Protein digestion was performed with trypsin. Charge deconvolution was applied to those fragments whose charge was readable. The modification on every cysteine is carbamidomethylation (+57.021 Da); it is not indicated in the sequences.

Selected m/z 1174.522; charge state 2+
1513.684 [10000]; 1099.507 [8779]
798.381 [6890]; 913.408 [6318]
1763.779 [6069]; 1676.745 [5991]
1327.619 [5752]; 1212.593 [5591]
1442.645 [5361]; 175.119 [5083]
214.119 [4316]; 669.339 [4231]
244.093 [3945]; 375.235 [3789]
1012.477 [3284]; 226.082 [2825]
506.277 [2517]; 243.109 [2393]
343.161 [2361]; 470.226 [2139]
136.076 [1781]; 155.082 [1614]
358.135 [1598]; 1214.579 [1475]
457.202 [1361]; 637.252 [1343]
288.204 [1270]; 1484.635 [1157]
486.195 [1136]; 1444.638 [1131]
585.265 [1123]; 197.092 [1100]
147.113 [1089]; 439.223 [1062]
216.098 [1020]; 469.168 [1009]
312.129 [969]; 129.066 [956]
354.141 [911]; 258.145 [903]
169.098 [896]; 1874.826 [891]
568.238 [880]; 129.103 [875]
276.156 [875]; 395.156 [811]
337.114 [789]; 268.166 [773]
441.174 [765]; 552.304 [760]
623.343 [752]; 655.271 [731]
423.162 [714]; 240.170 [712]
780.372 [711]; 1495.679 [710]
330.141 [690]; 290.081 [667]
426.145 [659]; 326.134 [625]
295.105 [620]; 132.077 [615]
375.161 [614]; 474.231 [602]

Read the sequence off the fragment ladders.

From precursor m/z 1174.522 and charge 2+, the neutral mass comes to 2347.029 Da.

y series, read from the C-terminus, beginning at water plus a proton (19.018):
y1 175.119: +156.101 = R
y2 288.204: +113.085 = L/I
y3 375.235: +87.031 = S
y4 506.277: +131.042 = M
y5 669.339: +163.062 = Y
y6 798.381: +129.042 = E
y7 913.408: +115.027 = D
y8 1012.477: +99.069 = V
y9 1099.507: +87.030 = S
y10 1212.593: +113.086 = L/I
y11 1327.619: +115.026 = D
y12 1442.645: +115.026 = D
y13 1513.684: +71.039 = A
y14 1676.745: +163.061 = Y
y15 1763.779: +87.034 = S
Intact peptide (MH+) less the final y ion: 584.26 = a stretch of undetermined residues

b series, read from the N-terminus, starting from a proton (1.007):
b2 214.119: +213.112 = a gap that could be G + R, or N + V
b3 343.161: +129.042 = E
b4 457.202: +114.041 = N
b5 585.265: +128.063 = Q

The steps fix [gap 213.112]ENQSYADDLSVDEYMSLR, where a mass stands for residues that they leave open. Any L could be I.

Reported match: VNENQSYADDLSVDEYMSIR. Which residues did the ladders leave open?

213.112 Da is VN, whose residues add up to 213.111.
Its calculated mass is 2347.027 Da, and the precursor gives 2347.029.

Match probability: 0.99
Explained peaks:
y1: 175.119
y2: 288.204
y3: 375.235
y4: 506.277
y5: 669.339
y6: 798.381
y7: 913.408
y8: 1012.477
y9: 1099.507
y10: 1212.593
y11: 1327.619
y12: 1442.645
y13: 1513.684
y14: 1676.745
y15: 1763.779
b2: 214.119
b3: 343.161
b4: 457.202
b5: 585.265
y6-18: 780.372
y13-18: 1495.679
y16-17: 1874.826
b2-17: 197.092
b3-17: 326.134
b5-17: 568.238
b6-17: 655.271
internal-QS: 216.098
internal-NE-18: 226.082
internal-NQ: 243.109
internal-NE: 244.093
internal-NQS-18: 312.129
internal-NQS: 330.141
internal-NEN: 358.135
internal-NENQ: 486.195
immonium Y: 136.076